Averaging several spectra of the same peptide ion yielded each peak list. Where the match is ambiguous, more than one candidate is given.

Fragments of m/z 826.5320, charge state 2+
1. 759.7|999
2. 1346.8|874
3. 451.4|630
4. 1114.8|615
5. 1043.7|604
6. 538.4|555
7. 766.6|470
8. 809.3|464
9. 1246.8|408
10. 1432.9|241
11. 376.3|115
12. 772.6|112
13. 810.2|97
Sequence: [iTRAQ8plex]-TLLVVNVASK[iTRAQ8plex], high, 90%
Formula: C61[13C]14H134N18[15N]2O20
Calculated mass: 1651.0494 Da
Share of listed intensity explained: 45%
Backbone bonds with an ion: 4 of 9
Source protein: Probable glutathione peroxidase 2 (GPX2, O04922)
Matched peaks: y1 at 451.4; y2 at 538.4; y9 at 1246.8; b7 at 1043.7; b8 at 1114.8

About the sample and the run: The sample derives from Arabidopsis thaliana. Ions fragmented via CID. Fragment m/z values are accurate only to about 0.5.